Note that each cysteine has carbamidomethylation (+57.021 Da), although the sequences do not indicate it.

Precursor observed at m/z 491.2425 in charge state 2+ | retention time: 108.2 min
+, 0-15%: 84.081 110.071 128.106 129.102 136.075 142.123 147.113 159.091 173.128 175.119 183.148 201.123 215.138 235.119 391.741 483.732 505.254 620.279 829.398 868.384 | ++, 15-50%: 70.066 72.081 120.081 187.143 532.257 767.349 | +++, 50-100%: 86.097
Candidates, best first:
#1 LTFDQAMR, 99%
Mods: none | Chemical formula: C42H68N12O13S | Monoisotopic mass: 980.4750 Da | Intensity explained: 55% | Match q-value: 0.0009 | Source protein: Transcriptional regulator, LysR family (PP_1637, Q88MD6) | Taxon: Pseudomonas putida | Precursor neutral mass: 980.470 Da
Peak labels: 175.119 (y1), 505.254 (y4), 620.279 (y5), 767.349 (y6), 215.138 (b2), 187.143 (a2), 86.097 (L/I immonium), 120.081 (F immonium)

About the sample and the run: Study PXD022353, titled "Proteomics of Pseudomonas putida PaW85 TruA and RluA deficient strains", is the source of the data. Species of origin: Pseudomonas putida KT2440. Digestion of the proteins employed trypsin. The measurements were made on LTQ Orbitrap XL.